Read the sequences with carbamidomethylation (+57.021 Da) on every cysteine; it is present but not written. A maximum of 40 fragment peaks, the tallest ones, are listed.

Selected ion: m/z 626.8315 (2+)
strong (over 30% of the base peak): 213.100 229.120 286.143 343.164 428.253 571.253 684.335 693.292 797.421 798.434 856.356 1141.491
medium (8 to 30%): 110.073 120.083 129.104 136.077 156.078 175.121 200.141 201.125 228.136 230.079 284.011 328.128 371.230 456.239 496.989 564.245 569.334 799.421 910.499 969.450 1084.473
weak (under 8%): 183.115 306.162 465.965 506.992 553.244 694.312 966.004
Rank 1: LDNILLDKDGH
Est. probability: 0.99
PTMs: none | Calculated mass: 1251.6459 Da | Mass error: +2.0 ppm | Intensity explained: 49% | Cleavages seen: 8 of 10 | From protein: Protein kinase C theta type (PRKCQ, Q04759) | Species: Homo sapiens | Observed mass: 1251.648 Da | Order not shown by the fragments: L1-D2, D7-K8
Peak labels: H immonium 110.073, y1 156.078, internal NI-28 200.141, a2 201.125, y2 213.100, internal NI 228.136, b2 229.120, internal DN 230.079, y3 328.128, b3 343.164, y5-18 553.244, b5 569.334, y5 571.253, y6 684.335, y7 797.421, y8 910.499

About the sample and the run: The biological source of the sample is Homo sapiens. Ions fragmented via HCD.